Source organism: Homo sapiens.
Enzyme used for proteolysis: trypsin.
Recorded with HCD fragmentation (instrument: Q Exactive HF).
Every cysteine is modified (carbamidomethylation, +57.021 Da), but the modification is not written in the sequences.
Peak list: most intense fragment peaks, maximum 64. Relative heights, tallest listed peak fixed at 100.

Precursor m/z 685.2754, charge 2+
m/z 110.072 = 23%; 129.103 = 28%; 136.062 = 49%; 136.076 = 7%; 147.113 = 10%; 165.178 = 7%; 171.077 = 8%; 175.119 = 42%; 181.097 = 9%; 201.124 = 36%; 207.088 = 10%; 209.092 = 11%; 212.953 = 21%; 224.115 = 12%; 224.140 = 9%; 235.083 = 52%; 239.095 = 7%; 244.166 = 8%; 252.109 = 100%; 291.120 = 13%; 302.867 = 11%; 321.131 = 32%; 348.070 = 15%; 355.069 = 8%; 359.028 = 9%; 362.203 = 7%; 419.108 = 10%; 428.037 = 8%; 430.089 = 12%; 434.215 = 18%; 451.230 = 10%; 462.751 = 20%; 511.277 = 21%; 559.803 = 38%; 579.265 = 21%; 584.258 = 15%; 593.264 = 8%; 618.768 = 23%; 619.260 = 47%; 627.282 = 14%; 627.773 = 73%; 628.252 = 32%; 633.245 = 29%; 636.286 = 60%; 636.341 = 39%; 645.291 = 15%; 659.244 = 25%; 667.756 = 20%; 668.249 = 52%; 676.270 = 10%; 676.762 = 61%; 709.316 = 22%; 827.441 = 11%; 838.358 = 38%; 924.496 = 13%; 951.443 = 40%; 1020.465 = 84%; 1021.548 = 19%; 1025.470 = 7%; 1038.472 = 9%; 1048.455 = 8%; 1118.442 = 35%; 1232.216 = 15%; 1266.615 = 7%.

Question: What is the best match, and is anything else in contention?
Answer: NHS(ph)LEEEFER [0.99]

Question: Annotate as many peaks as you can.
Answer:
110.072: immonium H
175.119: y1
224.115: a2
235.083: b2-NH3
252.109: b2
321.131: b3-H3PO4
419.108: b3
434.215: b4-H3PO4
451.230: y3
579.265: y9-H3PO4 2+
628.252: y9 2+
636.286: precursor-H3PO4 2+
676.270: precursor-H2O 2+
676.762: precursor-NH3 2+
709.316: y5
838.358: y6
951.443: y7
1020.465: y8-H3PO4
1118.442: y8

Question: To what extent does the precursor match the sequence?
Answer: +1.1 ppm, based on a calculated m/z of 685.2746.

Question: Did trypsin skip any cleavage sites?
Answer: No.

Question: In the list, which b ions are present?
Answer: b2 and b3.

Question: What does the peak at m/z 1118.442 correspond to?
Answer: m/z 1118.442 is identified as y8, representing the last 8 residues (SLEEEFER), charge 1+.